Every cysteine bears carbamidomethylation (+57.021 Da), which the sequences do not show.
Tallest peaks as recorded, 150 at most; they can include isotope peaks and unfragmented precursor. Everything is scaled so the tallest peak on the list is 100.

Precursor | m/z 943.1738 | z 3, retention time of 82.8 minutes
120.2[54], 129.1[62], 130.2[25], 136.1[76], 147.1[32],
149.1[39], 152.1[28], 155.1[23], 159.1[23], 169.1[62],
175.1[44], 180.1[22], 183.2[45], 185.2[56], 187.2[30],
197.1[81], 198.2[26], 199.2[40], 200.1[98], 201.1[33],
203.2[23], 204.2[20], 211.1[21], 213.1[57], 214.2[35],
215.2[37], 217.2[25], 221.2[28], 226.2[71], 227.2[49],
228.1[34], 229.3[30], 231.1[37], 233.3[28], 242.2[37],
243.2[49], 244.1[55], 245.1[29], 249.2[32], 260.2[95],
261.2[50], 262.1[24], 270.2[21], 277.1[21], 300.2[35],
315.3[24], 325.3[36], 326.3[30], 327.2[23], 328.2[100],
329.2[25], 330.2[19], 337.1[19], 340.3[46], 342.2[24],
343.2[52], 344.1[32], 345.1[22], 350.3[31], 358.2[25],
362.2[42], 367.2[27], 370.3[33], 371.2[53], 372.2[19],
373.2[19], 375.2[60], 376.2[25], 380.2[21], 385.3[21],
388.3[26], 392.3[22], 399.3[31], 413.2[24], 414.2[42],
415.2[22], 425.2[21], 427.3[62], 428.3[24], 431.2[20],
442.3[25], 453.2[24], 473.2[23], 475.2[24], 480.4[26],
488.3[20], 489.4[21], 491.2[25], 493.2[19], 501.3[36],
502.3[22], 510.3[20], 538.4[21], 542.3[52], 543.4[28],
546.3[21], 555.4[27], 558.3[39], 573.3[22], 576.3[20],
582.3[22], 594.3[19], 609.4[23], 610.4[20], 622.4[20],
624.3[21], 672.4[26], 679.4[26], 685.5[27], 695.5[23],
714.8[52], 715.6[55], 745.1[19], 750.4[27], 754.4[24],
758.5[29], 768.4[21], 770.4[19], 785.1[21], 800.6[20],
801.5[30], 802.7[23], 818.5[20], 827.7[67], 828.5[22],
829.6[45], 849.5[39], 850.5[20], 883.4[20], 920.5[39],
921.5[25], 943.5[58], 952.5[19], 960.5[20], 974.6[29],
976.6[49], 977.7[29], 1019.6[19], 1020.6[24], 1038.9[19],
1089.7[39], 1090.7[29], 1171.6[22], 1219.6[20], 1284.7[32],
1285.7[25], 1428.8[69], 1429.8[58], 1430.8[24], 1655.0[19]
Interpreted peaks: 175.1 (y1), 343.2 (y3), 414.2 (y4), 542.3 (y5), 758.5 (y7), 829.6 (y8), 976.6 (y9), 1089.7 (y10), 1428.8 (y13), 714.8 (y13++), 827.7 (y15++), 325.3 (b3), 555.4 (b5), 211.1 (b2-NH3), 768.4 (b7-NH3), 200.1 (a2), 120.2 (imm(F)), 977.7 (y9 isotope), 1090.7 (y10 isotope), 1429.8 (y13 isotope)
Candidates:
  NLPVMVMLFEPQPLELFATDKAPAR	highly likely
Mods: none

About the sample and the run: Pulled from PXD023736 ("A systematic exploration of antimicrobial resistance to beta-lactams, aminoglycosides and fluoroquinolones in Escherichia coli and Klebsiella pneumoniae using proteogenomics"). The sample material stems from Escherichia coli. The sample: material: cell pellet; medium: Mueller-Hinton II broth; time: overnight culture. The digesting enzyme was trypsin. Peptides were fragmented with HCD and the spectra were recorded on Orbitrap Fusion Lumos. The fragment scans are low resolution (about ±0.5 m/z).